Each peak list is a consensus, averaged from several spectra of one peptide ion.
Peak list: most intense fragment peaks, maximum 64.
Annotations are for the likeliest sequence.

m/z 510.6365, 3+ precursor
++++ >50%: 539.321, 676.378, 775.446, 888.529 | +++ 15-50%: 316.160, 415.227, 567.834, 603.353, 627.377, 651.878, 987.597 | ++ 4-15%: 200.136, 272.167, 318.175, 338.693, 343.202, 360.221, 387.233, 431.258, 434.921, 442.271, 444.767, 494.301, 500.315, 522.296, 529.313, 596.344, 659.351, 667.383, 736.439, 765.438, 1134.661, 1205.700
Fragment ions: 272.17 [y2 +PR] | 343.20 [y3 +A] | 442.27 [y4 +V] | 539.32 [y5 +P] | 676.38 [y6 +H] | 338.69 [y6++] | 775.45 [y7 +V] | 888.53 [y8 +L] | 444.77 [y8++] | 987.60 [y9 +V] | 494.30 [y9++] | 1134.66 [y10 +F] | 567.83 [y10++] | 1205.70 [y11 +A] | 603.35 [y11++] | 651.88 [y12++ +P] | 434.92 [y12+++] | 522.30 [y5-NH3] | 659.35 [y6-NH3] | 200.14 [a2] | 765.44 [parent++] | 316.16 [int(PAF)] | 318.18 [int(AFV)] | 360.22 [int(FVL)] | 415.23 [int(PAFV)] | 431.26 [int(AFVL)] | 627.38 [int(PAFVLV)]
Leading candidate: NIPAFVLVHPVAPR (firm, 99%)
Formula: C73H116N20O16; Intensity explained: 92%; Residues whose order the peaks leave open: N1-I2, P13-R14

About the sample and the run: Organism: Zea mays. Ions fragmented via CID.